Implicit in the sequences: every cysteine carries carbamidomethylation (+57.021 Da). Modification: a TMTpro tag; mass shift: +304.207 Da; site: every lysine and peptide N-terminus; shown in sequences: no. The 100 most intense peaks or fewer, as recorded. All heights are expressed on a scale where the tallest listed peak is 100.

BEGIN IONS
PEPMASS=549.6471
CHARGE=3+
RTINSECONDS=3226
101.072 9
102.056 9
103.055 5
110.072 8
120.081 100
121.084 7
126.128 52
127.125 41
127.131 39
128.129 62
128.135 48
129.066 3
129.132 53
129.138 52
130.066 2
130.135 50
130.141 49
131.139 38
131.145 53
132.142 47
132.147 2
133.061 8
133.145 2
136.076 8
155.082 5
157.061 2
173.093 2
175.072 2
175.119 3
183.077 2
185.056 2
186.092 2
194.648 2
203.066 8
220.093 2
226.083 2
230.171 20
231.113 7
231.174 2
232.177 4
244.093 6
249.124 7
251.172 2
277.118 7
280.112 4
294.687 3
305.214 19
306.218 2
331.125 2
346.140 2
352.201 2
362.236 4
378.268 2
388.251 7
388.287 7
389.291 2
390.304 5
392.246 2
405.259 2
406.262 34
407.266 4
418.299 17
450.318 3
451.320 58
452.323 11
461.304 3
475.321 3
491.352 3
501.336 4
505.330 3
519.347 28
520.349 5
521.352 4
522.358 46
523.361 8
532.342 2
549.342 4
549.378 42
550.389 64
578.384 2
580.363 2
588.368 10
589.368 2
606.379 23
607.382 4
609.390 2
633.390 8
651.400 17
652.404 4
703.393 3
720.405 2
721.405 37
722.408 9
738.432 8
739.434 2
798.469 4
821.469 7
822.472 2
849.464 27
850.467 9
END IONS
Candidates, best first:
* TLSDQFEAK (confidence 99%)
Mods: only the fixed ones
Mass error: +1.4 ppm
Backbone bonds with an ion: 8 of 8
Observed mass: 1645.919 Da
Order taken from the database: none
Peaks accounted for: y1 +K = 451.320 | y2 +A = 522.358 | y3 +E = 651.400 | y4 +F = 798.469 | b1 +T = 406.262 | b2 +L = 519.347 | b3 +S = 606.379 | b4 +D = 721.405 | b5 +Q = 849.464 | y2-NH3 = 505.330 | y3-H2O = 633.390 | b2-H2O = 501.336 | b3-H2O = 588.368 | b4-H2O = 703.393 | a1 = 378.268 | a2 = 491.352 | a3 = 578.384 | a5 = 821.469 | int. SD-CO = 175.072 | int. SD-H2O = 185.056 | int. SD = 203.066 | int. DQ = 244.093 | int. FE-CO = 249.124 | int. FE = 277.118 | int. SDQ = 331.125 | imm Q = 101.072 | imm E = 102.056 | imm F = 120.081 | whole tag = 305.214 | reporter ion = 126.128 | reporter ion = 127.125 | reporter ion = 127.131 | reporter ion = 128.129 | reporter ion = 128.135 | reporter ion = 129.132 | reporter ion = 129.138 | reporter ion = 130.135 | reporter ion = 130.141 | reporter ion = 131.139 | reporter ion = 131.145 | reporter ion = 132.142 | reporter ion = 132.147 | reporter ion = 133.145 | imm F M+1 = 121.084 | whole tag M+1 = 306.218 | b1 M+1 = 407.266 | y1 M+1 = 452.323 | b2 M+1 = 520.349 | y2 M+1 = 523.361 | b3-H2O M+1 = 589.368 | b3 M+1 = 607.382 | y3 M+1 = 652.404 | b4 M+1 = 722.408 | a5 M+1 = 822.472 | b5 M+1 = 850.467

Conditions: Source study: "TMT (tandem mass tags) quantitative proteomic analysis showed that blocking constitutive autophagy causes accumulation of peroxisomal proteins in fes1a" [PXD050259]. The biological material was derived from Arabidopsis thaliana. The study asks how autophagy contributes to acquired thermotolerance in Arabidopsis lacking the HSP70 co-chaperone FES1a. atg7 and atg7 fes1a seedlings were heat-acclimated, exposed to lethal heat stress and allowed to recover for 24 h, with unstressed seedlings as controls, in three biological replicates. Proteomes were compared by TMT quantitative proteomics. Experimental condition: material: seedlings; medium: MS solid medium. The digesting enzyme was trypsin. MS instrument: Q Exactive HF | fragmentation: HCD.